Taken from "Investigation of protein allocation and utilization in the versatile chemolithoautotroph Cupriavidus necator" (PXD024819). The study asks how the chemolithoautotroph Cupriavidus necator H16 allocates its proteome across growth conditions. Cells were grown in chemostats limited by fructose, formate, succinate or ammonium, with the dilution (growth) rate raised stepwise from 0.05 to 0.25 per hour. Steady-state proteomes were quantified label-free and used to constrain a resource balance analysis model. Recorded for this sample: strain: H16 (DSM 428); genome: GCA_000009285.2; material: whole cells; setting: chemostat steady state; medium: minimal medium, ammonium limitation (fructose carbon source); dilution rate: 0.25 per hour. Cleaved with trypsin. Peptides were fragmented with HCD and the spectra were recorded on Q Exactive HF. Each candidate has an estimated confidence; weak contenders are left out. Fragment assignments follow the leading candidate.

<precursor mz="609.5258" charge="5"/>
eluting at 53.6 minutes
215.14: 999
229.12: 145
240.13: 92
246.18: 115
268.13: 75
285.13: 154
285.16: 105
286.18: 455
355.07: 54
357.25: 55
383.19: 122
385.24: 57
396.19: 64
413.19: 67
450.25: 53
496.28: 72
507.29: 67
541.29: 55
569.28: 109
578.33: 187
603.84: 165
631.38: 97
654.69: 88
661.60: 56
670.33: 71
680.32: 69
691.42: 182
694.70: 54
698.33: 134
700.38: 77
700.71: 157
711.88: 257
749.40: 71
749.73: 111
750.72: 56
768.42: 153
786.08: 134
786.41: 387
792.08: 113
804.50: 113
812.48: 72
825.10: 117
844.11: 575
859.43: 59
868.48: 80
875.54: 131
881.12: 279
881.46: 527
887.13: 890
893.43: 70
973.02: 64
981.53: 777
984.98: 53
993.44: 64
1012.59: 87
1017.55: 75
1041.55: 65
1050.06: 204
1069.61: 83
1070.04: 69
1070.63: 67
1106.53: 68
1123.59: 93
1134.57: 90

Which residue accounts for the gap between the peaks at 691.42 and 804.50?
The peaks are 113.08 apart, matching leucine or isoleucine (L/I) with residue mass 113.08.

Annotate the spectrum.
246.18	y2 +VK
507.29	y4 +NF
578.33	y5 +A
691.42	y6 +L
804.50	y7 +L
875.54	y8 +A
1012.59	y9 +H
1069.61	y10 +G
603.84	y11^2 +H
711.88	y13^2 +SE
768.42	y14^2 +L
868.48	y16^2 +SI
981.53	y18^2 +PE
654.69	y18^3
1050.06	y19^2 +H
700.38	y19^3
1123.59	y20^2 +F
749.40	y20^3
792.08	y21^3 +Q
825.10	y22^3 +V
844.11	y23^3 +G
887.13	y24^3 +E
215.14	b2 +TL
286.18	b3 +A
385.24	b4 +V
973.02	y18-NH3^2
1041.55	y19-NH3^2
496.28	b5-H2O
357.25	a4
229.12	int. VE
285.13	int. FH
285.16	int. GVQ
413.19	int. QFH
700.71	y19^3 iso1
749.73	y20^3 iso1

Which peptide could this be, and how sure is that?
TLAVEGVQFHPESILSEHGHALLANFVK
Match probability: 99%
Other candidates: -

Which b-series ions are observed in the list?
b2, b3 and b4.

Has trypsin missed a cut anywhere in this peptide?
Missed cleavages: none.

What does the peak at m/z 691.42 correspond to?
m/z 691.42 corresponds to y6, i.e. the last 6 residues (LANFVK), charge 1+.